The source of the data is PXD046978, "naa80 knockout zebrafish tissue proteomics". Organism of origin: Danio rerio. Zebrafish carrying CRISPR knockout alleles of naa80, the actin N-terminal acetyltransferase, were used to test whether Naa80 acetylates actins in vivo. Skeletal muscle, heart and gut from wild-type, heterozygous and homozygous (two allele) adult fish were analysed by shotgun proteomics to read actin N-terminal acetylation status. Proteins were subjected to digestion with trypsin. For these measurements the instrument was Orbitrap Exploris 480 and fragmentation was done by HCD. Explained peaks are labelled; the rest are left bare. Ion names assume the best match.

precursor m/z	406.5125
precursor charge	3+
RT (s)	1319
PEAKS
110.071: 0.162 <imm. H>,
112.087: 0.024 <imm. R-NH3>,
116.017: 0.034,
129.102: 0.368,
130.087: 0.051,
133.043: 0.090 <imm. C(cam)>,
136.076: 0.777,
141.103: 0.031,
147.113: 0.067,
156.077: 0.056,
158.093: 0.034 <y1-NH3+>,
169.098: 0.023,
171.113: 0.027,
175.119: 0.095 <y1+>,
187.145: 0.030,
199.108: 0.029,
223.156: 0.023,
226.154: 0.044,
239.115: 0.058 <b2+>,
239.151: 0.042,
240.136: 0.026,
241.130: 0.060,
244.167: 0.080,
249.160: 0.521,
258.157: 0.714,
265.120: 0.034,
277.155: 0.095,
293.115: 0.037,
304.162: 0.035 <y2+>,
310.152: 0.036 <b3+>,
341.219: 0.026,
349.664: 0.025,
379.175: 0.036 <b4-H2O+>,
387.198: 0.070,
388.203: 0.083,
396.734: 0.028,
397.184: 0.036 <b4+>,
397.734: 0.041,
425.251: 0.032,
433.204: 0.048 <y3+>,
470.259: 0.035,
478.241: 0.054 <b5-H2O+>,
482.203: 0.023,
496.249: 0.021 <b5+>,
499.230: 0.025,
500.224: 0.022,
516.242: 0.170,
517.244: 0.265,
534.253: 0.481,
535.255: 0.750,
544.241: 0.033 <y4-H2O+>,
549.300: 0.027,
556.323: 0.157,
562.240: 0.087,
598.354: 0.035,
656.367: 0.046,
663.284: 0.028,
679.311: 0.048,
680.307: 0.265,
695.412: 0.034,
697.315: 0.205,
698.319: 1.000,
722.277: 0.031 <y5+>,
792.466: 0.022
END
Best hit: THASVC[Carbamidomethyl]EEER
Chance of being right: 90%
Molecular formula: C47H76N16O20S
Monoisotopic mass: 1216.5143 Da
Precursor error: +1.2 ppm
Bonds covered: 7 of 9
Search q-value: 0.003
Protein match: Cystathionine gamma-lyase (cth, F1QPF7)
Organism: Danio rerio
Precursor neutral mass: 1216.516 Da
Specificity: one end was not made by the enzyme